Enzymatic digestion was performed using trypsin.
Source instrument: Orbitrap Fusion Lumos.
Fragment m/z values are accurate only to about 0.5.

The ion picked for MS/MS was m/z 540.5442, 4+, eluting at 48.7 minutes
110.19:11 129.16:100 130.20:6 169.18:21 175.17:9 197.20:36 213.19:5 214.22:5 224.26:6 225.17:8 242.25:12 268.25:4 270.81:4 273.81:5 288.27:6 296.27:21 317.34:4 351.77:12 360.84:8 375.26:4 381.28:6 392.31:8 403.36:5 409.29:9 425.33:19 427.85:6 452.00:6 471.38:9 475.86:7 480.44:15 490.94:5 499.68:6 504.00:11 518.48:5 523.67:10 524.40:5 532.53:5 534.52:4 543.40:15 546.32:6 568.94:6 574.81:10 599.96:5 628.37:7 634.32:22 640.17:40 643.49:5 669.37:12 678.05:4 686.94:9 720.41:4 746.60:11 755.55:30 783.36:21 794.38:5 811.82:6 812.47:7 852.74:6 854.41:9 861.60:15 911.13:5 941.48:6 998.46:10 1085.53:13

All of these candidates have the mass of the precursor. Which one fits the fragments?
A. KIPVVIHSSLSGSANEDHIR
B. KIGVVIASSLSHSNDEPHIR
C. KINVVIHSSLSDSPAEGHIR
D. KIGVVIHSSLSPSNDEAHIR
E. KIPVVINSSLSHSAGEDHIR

A - KIPVVIHSSLSGSANEDHIR. Tally of matched b and y ions: 29 for A, 10 for B, 14 for C, 11 for D and 16 for E.

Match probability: 99%
Fragment matches: 110.19 (imm(H)); 175.17 (y1+); 213.19 (y3++); 224.26 (b2-H2O+); 225.17 (b2-NH3+); 242.25 (b2+); 270.81 (y4++); 288.27 (y2+); 392.31 (y6++); 425.33 (y3+); 427.85 (y7++); 471.38 (y8++); 504.00 (y14+++); 543.40 (y10++); 574.81 (y16+++); 599.96 (y11++); 640.17 (y18+++); 643.49 (y12++); 669.37 (y5+); 686.94 (y13++); 755.55 (y14++); 783.36 (y6+); 854.41 (y7+); 861.60 (y16++); 911.13 (y17++); 941.48 (y8+); 998.46 (y9+); 1085.53 (y10+)